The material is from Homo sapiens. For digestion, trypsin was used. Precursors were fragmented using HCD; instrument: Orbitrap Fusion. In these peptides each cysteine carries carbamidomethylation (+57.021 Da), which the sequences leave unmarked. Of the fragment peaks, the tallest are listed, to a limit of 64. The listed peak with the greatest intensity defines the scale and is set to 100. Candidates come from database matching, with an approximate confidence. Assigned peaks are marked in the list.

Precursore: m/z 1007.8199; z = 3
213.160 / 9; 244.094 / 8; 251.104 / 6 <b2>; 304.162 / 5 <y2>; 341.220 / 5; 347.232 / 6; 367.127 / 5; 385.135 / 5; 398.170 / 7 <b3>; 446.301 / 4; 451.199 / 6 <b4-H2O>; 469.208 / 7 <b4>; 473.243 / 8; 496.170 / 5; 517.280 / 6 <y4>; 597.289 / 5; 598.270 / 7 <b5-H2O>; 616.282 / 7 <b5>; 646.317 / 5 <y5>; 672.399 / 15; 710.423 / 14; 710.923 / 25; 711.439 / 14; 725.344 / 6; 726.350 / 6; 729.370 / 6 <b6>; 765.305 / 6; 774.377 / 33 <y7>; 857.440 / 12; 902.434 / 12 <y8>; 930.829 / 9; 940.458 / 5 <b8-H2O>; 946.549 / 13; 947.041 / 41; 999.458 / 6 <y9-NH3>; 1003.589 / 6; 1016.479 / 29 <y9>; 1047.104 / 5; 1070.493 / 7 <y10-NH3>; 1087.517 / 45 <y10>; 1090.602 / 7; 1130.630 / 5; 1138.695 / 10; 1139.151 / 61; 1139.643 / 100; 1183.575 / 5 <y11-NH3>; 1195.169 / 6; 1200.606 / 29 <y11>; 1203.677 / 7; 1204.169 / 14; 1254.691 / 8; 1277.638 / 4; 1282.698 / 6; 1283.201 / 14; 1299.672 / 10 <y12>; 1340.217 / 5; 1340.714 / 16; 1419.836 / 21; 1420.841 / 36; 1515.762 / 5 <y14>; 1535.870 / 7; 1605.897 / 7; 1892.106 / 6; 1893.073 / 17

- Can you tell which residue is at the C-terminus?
  Arginine (R).

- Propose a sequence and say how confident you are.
  SYFAFLQTVTGSGM(ox)SEVIANQGAENVER (99%)